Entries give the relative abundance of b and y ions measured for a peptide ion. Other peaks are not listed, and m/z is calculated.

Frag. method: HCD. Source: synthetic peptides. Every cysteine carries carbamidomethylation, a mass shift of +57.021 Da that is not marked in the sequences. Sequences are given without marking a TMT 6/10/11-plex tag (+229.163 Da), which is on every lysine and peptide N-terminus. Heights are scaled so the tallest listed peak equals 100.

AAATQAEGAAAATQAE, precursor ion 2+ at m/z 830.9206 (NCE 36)
148.060 22% "y1", 219.098 8% "y2", 301.207 14% "b1"
347.156 8% "y3", 443.282 41% "b3", 448.204 5% "y4"
519.241 3% "y5", 544.329 35% "b4", 672.388 100% "b5"
743.425 54% "b6", 872.468 49% "b7", 929.489 46% "b8"
1000.526 57% "b9", 1071.563 54% "b10", 1142.600 32% "b11"
1213.637 11% "b12"

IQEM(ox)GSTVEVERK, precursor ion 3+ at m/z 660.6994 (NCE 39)
266.692 76% "y2(2+)", 331.213 6% "y3(2+)", 343.254 100% "b1"
376.276 76% "y1", 380.748 82% "y4(2+)", 445.269 6% "y5(2+)"
471.313 53% "b2", 494.803 18% "y6(2+)", 532.377 12% "y2"
545.327 18% "y7(2+)", 588.843 12% "y8(2+)", 600.355 35% "b3"
617.354 41% "y9(2+)", 889.530 6% "y5"

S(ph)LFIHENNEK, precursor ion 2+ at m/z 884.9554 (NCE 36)
376.276 100% "y1", 397.169 25% "b1", 500.256 22% "y6(2+)"
505.318 35% "y2", 619.361 36% "y3", 630.333 7% "y8(2+)"
657.321 14% "b3", 733.404 67% "y4", 862.447 70% "y5"
999.506 56% "y6", 1112.590 17% "y7", 1259.658 7% "y8"

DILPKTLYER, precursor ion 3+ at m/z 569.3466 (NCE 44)
175.119 82% "y1", 304.162 9% "y2", 345.197 100% "b1"
458.281 69% "b2", 467.225 6% "y3", 513.342 25% "b5(2+)"
563.865 26% "b6(2+)", 568.337 23% "y7(2+)", 571.365 53% "b3"
580.309 6% "y4", 620.407 12% "b7(2+)", 624.879 8% "y8(2+)"
668.418 2% "b4", 681.357 5% "y5", 681.421 5% "y9(2+)"
701.939 3% "b8(2+)", 1038.615 1% "y6", 1135.667 11% "y7"
1248.751 2% "y8"

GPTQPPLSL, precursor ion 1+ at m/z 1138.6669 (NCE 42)
132.102 2% "y1", 219.134 14% "y2", 287.192 100% "b1"
332.218 4% "y3", 384.244 16% "b2", 429.271 21% "y4"
485.292 65% "b3", 526.324 34% "y5", 613.351 56% "b4"
710.403 2% "b5"